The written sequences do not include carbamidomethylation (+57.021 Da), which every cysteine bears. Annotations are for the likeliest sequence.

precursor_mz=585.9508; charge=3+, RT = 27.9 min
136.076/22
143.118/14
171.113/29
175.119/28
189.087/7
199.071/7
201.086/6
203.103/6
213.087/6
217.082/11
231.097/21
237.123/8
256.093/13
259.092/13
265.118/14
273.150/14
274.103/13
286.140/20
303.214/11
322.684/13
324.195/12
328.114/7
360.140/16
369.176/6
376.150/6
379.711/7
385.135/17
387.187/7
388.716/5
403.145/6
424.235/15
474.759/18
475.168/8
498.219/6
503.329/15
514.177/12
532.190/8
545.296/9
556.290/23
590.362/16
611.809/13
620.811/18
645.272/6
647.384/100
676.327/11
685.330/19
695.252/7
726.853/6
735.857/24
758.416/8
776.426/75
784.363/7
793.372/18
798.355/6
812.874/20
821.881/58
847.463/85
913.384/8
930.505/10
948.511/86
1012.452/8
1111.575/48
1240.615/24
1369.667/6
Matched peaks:
| m/z | ion |
|---|---|
| 175.119 | y1 +R |
| 303.214 | y2 +K |
| 503.329 | y4 +SI |
| 590.362 | y5 +S |
| 647.384 | y6 +G |
| 324.195 | y6^2 |
| 776.426 | y7 +E |
| 388.716 | y7^2 |
| 847.463 | y8 +A |
| 424.235 | y8^2 |
| 948.511 | y9 +T |
| 474.759 | y9^2 |
| 1111.575 | y10 +Y |
| 556.290 | y10^2 |
| 1240.615 | y11 +E |
| 620.811 | y11^2 |
| 1369.667 | y12 +E |
| 685.330 | y12^2 |
| 735.857 | y13^2 +T |
| 793.372 | y14^2 +D |
| 821.881 | y15^2 +G |
| 171.113 | b2 +LG |
| 286.140 | b3 +D |
| 387.187 | b4 +T |
| 645.272 | b6 +EE |
| 758.416 | y7-H2O |
| 379.711 | y7-H2O^2 |
| 930.505 | y9-H2O |
| 611.809 | y11-H2O^2 |
| 676.327 | y12-H2O^2 |
| 726.853 | y13-H2O^2 |
| 784.363 | y14-H2O^2 |
| 812.874 | y15-H2O^2 |
| 369.176 | b4-H2O |
| 498.219 | b5-H2O |
| 143.118 | a2 |
| 189.087 | DT-CO internal |
| 199.071 | DT-H2O internal |
| 201.086 | AE internal |
| 203.103 | TE-CO internal |
| 213.087 | TE-H2O internal |
| 217.082 | DT internal |
| 231.097 | TE internal |
| 237.123 | YT-CO internal |
| 256.093 | GDT-H2O internal |
| 259.092 | EE internal |
| 265.118 | YT internal |
| 274.103 | GDT internal |
| 360.140 | TEE internal |
| 403.145 | GDTE internal |
| 475.168 | DTEE internal |
| 136.076 | immonium Y |
Peptide call: LGDTEEYTAEGSSIKR - 99%
Modifications: none
Formula: C73H118N20O30
Matched intensity: 90%
Backbone bonds with an ion: 14 of 15
Precursor neutral mass: 1754.831 Da

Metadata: Enzymatic digestion was performed using trypsin. Note that the instrument was Orbitrap Fusion.